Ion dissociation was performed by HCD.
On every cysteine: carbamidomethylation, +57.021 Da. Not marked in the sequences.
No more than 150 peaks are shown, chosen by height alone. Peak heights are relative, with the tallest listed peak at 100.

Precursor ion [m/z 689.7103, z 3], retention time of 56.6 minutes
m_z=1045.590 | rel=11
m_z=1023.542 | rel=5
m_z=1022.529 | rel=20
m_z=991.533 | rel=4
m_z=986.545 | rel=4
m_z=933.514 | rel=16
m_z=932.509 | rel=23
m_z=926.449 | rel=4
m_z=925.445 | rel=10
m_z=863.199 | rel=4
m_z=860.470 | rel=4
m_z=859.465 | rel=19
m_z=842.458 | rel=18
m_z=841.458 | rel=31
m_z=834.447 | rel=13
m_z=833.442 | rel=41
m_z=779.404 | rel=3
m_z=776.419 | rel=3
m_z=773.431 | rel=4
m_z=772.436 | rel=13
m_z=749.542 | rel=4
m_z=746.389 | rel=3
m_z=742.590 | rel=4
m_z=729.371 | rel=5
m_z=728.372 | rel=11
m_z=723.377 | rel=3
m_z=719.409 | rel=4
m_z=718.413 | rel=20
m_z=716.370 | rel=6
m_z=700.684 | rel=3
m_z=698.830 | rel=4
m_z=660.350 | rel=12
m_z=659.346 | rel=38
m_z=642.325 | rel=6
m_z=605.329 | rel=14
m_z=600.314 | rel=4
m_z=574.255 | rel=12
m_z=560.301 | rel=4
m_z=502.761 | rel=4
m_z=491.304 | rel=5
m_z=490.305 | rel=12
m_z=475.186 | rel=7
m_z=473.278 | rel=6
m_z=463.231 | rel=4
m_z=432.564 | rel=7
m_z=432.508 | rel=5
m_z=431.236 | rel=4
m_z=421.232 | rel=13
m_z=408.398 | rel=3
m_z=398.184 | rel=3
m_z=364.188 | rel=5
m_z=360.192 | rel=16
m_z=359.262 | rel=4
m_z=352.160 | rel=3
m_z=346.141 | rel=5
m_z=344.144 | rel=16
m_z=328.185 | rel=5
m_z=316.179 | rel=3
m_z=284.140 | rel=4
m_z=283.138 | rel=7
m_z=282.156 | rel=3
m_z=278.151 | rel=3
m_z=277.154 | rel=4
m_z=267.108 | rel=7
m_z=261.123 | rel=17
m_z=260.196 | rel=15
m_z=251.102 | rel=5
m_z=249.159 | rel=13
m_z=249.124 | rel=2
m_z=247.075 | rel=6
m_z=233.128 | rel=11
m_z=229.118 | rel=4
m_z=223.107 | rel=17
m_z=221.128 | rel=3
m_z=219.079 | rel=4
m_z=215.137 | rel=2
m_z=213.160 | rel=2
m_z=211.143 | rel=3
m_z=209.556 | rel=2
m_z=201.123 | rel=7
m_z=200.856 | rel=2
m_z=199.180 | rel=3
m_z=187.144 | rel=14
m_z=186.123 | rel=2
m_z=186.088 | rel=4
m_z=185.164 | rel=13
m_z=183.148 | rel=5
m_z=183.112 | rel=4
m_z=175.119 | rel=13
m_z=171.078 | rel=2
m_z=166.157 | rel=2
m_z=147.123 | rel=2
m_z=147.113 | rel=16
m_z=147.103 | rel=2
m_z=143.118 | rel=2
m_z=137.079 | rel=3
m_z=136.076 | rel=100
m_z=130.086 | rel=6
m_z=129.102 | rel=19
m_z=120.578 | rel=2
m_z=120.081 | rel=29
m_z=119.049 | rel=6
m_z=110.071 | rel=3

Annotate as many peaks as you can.
147.11 (y1 +K) | 260.20 (y2 +L) | 359.26 (y3 +V) | 490.31 (y4 +M) | 605.33 (y5 +D) | 718.41 (y6 +L) | 833.44 (y7 +D) | 932.51 (y8 +V) | 1045.59 (y9 +L) | 659.35 (b6) | 772.44 (b7 +I) | 859.47 (b8 +S) | 1022.53 (b9 +Y) | 129.10 (y1-H2O) | 130.09 (y1-NH3) | 473.28 (y4-NH3) | 282.16 (b3-H2O) | 283.14 (b3-NH3) | 642.33 (b6-NH3) | 841.46 (b8-H2O) | 421.23 (b8-H2O++) | 502.76 (b9-H2O++) | 723.38 (b13-NH3++) | 183.11 (IS-H2O internal) | 185.16 (VI-CO internal) | 186.12 (GK internal) | 201.12 (IS internal) | 213.16 (VI internal) | 219.08 (DM-CO internal) | 223.11 (SY-CO internal) | 229.12 (DL internal) | 233.13 (PY-CO internal) | 247.08 (DM internal) | 249.16 (YL-CO internal) | 251.10 (SY internal) | 261.12 (PY internal) | 277.15 (YL internal) | 328.19 (LVD internal) | 344.14 (DLD internal) | 346.14 (DMV internal) | 360.19 (PYV internal) | 364.19 (ISY internal) | 475.19 (DLDM internal) | 136.08 (immonium Y) | 137.08 (immonium Y isotope) | 491.30 (y4 isotope) | 660.35 (b6 isotope) | 834.45 (y7 isotope) | 842.46 (b8-H2O isotope) | 860.47 (b8 isotope) | 933.51 (y8 isotope) | 1023.54 (b9 isotope)

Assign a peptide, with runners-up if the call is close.
NGKPYVISYLVDLDMVLK [high, 99%]

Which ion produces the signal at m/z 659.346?
What appears at m/z 659.346 is b6, namely the first 6 residues (NGKPYV), charge 1+.